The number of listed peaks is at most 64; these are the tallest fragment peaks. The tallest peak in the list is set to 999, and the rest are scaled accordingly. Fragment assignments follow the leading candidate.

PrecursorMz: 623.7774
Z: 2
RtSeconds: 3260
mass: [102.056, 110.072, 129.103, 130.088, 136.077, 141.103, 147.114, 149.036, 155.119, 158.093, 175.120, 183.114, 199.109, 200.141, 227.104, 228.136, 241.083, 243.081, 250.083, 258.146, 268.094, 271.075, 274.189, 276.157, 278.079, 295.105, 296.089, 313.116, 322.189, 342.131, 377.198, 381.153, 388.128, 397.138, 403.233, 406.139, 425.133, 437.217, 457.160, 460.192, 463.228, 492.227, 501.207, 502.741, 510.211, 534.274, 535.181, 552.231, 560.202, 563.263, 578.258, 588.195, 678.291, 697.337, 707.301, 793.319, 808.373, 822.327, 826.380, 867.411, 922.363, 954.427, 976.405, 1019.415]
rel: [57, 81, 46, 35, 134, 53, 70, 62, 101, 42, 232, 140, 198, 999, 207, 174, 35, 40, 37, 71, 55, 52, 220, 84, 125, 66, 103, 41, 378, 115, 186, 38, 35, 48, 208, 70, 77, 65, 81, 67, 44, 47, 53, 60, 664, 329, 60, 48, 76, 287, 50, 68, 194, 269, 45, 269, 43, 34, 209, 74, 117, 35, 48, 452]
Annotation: y1 175.12 | y3 377.20 | y4 492.23 | y5 563.26 | y6 678.29 | y7 793.32 | y8 922.36 | y9 1019.42 | y9++ 510.21 | b2 228.14 | y1-NH3 158.09 | y9-H2O++ 501.21 | b5-NH3 552.23 | a2 200.14 | int PE-CO 199.11 | int PE 227.10 | int PED 342.13 | int PEDN[+0.9840] 457.16 | imm. E 102.06
Sequence: NIPEDN[+0.9840]ADMAR, firm, 99%
Calculated mass: 1245.5296 Da; Mass error: +8.6 ppm; Share of listed intensity explained: 52%; Cleavages seen: 8 of 10; Measured neutral mass: 1245.540 Da

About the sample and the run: This one is from Homo sapiens. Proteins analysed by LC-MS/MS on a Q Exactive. Recorded for this sample: method: Q Exactive, LC-MS/MS. Digested with trypsin. The data were collected using HCD fragmentation.